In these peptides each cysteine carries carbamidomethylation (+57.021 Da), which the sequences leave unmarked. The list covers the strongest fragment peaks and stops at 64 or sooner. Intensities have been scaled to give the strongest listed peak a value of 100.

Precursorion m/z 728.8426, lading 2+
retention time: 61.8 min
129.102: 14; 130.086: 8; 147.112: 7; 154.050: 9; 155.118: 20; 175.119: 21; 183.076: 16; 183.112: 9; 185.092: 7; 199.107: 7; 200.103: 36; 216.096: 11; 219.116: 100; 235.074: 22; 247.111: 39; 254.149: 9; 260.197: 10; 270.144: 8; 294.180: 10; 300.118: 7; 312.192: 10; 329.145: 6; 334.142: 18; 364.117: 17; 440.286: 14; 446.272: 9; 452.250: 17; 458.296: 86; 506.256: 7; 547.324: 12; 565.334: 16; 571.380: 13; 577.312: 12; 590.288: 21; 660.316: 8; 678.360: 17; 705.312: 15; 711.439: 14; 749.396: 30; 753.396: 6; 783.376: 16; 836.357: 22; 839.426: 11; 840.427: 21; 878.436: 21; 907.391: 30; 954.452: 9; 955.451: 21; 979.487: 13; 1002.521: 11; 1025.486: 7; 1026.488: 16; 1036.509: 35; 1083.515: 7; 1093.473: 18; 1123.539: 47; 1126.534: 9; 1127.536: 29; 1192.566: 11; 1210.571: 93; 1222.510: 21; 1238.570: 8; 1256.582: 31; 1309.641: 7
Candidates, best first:
#1 M[Oxidation]VSSGTEATMSAIR [50%]
#2 M[Oxidation]VSSGTEATMSALR [50%]
The I/L forms fit the peaks equally well.
Precursor neutral mass: 1455.671 Da
Fragment matches, assuming the first: 219.116 a2; 1210.571 y12; 1123.539 y11; 247.111 b2; 1036.509 y10; 749.396 y7; 175.119 y1; 878.436 y8; 334.142 b3; 678.360 y6; 979.487 y9; 577.312 y5; 1192.566 y12-18; 183.112 b2-64; 446.272 y4; 270.144 b3-64; 1309.641 y13

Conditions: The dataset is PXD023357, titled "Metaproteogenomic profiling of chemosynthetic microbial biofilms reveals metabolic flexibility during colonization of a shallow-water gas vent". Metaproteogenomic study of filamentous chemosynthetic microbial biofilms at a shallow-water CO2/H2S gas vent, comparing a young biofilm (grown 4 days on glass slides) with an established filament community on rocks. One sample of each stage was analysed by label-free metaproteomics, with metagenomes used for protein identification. Recorded for this sample: organism: microbial mat metagenome (Epsilon- and Gammaproteobacteria); material: filamentous microbial biofilm; setting: shallow-water marine gas vent, about 3 m depth; extract: total protein, Laemmli buffer and urea, in-gel trypsin digest; method: label-free nanoLC-MS/MS, C18, Q Exactive HF, data-dependent acquisition. The digesting enzyme was trypsin.